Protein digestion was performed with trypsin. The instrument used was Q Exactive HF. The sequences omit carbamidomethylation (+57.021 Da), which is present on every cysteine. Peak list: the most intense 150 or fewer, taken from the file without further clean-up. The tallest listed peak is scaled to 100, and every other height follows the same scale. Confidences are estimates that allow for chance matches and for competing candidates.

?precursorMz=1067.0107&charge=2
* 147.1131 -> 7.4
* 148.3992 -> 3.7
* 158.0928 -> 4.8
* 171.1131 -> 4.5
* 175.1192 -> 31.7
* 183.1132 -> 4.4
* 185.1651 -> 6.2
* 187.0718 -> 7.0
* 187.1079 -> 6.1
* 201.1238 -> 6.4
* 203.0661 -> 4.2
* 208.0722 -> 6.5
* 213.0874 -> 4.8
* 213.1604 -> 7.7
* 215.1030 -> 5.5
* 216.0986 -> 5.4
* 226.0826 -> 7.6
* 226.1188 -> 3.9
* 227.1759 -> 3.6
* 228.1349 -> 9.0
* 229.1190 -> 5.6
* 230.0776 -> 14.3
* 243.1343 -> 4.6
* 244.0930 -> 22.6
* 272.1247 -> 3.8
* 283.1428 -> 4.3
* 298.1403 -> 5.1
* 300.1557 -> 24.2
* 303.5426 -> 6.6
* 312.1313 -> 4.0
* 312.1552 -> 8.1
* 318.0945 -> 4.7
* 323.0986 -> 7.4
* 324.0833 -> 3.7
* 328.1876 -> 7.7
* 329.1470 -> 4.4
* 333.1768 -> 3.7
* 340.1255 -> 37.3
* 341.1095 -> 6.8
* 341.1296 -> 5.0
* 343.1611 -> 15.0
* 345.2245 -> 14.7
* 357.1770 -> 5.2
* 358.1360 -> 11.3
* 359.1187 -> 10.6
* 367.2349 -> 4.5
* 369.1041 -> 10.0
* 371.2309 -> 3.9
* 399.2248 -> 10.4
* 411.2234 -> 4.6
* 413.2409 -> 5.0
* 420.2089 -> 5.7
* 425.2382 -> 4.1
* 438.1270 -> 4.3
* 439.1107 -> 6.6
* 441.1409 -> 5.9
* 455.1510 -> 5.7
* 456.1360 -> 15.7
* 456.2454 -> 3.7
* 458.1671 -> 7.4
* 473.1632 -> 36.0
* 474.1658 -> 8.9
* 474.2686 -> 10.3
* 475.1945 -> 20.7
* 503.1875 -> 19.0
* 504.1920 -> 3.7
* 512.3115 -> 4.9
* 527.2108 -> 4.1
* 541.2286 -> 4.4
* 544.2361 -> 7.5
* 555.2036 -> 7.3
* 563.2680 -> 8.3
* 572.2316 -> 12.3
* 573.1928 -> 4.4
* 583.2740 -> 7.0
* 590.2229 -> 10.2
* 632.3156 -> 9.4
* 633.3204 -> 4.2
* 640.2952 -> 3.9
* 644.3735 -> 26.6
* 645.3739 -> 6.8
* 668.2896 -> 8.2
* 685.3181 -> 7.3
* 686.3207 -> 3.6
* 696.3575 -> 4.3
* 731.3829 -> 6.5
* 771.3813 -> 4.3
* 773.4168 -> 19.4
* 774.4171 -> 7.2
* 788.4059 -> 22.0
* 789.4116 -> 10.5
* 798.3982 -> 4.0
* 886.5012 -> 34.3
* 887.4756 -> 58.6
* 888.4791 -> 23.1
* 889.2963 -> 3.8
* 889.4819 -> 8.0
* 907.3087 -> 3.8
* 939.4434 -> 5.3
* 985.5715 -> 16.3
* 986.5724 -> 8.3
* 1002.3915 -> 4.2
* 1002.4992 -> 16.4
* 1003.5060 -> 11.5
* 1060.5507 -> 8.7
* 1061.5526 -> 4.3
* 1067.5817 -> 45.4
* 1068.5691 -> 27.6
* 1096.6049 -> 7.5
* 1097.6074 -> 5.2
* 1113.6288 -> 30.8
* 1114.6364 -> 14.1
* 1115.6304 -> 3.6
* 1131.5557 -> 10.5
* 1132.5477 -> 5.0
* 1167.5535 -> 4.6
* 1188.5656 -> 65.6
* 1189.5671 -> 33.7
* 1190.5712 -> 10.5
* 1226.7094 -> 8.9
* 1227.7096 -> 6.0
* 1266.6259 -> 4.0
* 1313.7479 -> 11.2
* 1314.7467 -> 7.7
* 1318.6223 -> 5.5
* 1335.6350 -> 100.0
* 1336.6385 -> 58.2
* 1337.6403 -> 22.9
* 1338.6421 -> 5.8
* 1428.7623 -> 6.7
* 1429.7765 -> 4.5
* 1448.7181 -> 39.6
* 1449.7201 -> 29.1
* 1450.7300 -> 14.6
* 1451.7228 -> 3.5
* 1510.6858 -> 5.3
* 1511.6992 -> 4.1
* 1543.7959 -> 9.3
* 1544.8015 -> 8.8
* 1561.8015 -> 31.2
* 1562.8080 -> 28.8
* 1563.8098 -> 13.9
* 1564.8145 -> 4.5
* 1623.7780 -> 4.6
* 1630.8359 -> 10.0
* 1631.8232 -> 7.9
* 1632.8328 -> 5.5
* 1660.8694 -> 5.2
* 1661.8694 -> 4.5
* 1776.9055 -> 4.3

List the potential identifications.
[Gln->pyro-Glu]-QNNYSDDSIQVLEGLEAVR
Match confidence: 99%
Close rivals: none found

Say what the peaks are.
| m/z | ion |
|---|---|
| 175.1192 | y1 |
| 345.2245 | y3 |
| 474.2686 | y4 |
| 644.3735 | y6 |
| 773.4168 | y7 |
| 886.5012 | y8 |
| 985.5715 | y9 |
| 1113.6288 | y10 |
| 1226.7094 | y11 |
| 1313.7479 | y12 |
| 1428.7623 | y13 |
| 1543.7959 | y14 |
| 1630.8359 | y15 |
| 226.0826 | b2 |
| 340.1255 | b3 |
| 503.1875 | b4 |
| 590.2229 | b5 |
| 907.3087 | b8 |
| 158.0928 | y1-NH3 |
| 1096.6049 | y10-NH3 |
| 1002.4992 | y18-H2O 2+ |
| 208.0722 | b2-H2O |
| 323.0986 | b3-NH3 |
| 573.1928 | b5-NH3 |
| 889.2963 | b8-H2O |
| 1002.3915 | b9-H2O |
| 312.1313 | a3 |
| 475.1945 | a4 |
| 300.1557 | int. LEG |
| 318.0945 | int. SDD |
| 399.2248 | int. VLEG |
| 413.2409 | int. LEGL |
| 341.1296 | b3 isotope |
| 504.1920 | b4 isotope |
| 645.3739 | y6 isotope |
| 774.4171 | y7 isotope |
| 986.5724 | y9 isotope |
| 1097.6074 | y10-NH3 isotope |
| 1114.6364 | y10 isotope |
| 1115.6304 | y10 2nd isotope |
| 1227.7096 | y11 isotope |
| 1314.7467 | y12 isotope |
| 1429.7765 | y13 isotope |
| 1544.8015 | y14 isotope |

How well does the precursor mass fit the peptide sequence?
+2.2 ppm, based on a calculated m/z of 1067.0084.